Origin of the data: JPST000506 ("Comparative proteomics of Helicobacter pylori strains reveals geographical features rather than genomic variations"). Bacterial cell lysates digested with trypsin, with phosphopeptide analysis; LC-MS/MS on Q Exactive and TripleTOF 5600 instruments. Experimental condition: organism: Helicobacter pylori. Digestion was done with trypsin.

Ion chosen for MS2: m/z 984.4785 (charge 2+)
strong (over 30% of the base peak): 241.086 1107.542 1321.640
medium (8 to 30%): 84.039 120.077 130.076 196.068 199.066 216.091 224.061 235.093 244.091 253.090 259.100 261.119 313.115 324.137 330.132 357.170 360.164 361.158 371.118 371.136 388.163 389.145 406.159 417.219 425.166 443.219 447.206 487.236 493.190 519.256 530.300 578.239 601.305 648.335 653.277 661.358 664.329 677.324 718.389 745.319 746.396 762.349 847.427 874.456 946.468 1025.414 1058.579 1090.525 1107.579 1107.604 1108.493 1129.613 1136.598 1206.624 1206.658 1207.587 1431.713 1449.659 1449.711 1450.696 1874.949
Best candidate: (cam)-NSFLQDVPYWMLQNR (70%); or none of these (30%)
Annotation:
y3 +QNR	417.219
y4 +L	530.300
y5 +M	661.358
y6 +W	847.427
y8 +PY	1107.542
y9 +V	1206.624
y10 +D	1321.640
y11 +Q	1449.711
b2 +(cam)-NS	259.100
b3 +F	406.159
b4 +L	519.256
b6 +QD	762.349
y8-NH3	1090.525
y11-H2O	1431.713
b2-H2O	241.086
b3-H2O	388.163
b3-NH3	389.145
b6-NH3	745.319
PYW internal	447.206
MLQN internal	487.236
PYWM internal	578.239
y11 iso1	1450.696